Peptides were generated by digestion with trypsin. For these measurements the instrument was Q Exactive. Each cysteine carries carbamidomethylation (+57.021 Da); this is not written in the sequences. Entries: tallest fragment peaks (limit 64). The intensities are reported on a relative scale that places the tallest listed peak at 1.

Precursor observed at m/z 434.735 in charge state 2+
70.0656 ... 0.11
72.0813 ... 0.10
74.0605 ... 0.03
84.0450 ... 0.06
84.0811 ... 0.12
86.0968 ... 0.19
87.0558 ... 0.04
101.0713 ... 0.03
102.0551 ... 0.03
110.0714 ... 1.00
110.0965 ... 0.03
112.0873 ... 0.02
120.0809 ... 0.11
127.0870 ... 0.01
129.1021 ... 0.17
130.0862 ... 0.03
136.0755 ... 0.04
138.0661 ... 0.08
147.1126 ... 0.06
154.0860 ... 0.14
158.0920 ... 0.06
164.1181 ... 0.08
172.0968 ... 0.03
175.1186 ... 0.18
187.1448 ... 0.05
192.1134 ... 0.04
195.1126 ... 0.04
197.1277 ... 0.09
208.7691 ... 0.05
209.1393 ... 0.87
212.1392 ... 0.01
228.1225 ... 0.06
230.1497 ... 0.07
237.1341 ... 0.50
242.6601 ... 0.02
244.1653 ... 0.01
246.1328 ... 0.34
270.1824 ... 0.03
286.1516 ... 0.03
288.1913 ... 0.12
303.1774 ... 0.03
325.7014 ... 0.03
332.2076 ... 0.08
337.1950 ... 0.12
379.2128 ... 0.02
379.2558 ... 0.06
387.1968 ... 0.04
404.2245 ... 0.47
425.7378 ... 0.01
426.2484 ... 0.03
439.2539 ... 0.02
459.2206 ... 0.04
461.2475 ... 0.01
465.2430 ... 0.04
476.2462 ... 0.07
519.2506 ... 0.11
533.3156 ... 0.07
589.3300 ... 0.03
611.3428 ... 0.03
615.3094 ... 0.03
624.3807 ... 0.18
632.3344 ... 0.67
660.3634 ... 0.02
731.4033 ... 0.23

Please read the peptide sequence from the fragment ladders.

The 2+ precursor at m/z 434.735 corresponds to a neutral mass of 867.455 Da.

Beginning at water plus a proton (19.018), read the y ions from the C-terminus:
y1 175.1186: +156.1008 = R
y? 303.1774: +128.0588 = a gap that fits Q, or A + G (order open)
y? 404.2245: +101.0471 = T
y? 519.2506: +115.0261 = D
y? 632.3344: +113.0838 = L/I
y? 731.4033: +99.0689 = V
Gap from the last y ion to MH+: 137.06 = H

From a start of one proton (1.007), the b ions read from the N-terminal end:
b2 237.1341: +236.1268 = a gap that fits H + V (order open)
b4 465.2430: +228.1089 = a gap that fits D + L/I, or E + V, or M + P (order open)

Result: HVLDT(128.0588 Da)R, incomplete where a mass is shown. Leu and Ile weigh the same, so both are written L.

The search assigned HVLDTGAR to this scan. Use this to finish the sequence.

GA accounts for the 128.0588 gap (calc. 128.059).
Total: 867.456 Da calculated, 867.455 Da from the precursor.

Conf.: 99%
Fragment ions: 175.1186 [y1 +R], 303.1774 [y3 +GA], 404.2245 [y4 +T], 519.2506 [y5 +D], 632.3344 [y6 +L], 731.4033 [y7 +V], 237.1341 [b2 +HV], 465.2430 [b4 +LD], 158.0920 [y1-NH3], 286.1516 [y3-NH3], 387.1968 [y4-NH3], 615.3094 [y6-NH3], 332.2076 [b3-H2O], 209.1393 [a2], 72.0813 [immonium V], 74.0605 [immonium T], 86.0968 [immonium L/I], 110.0714 [immonium H], 112.0873 [immonium R-NH3]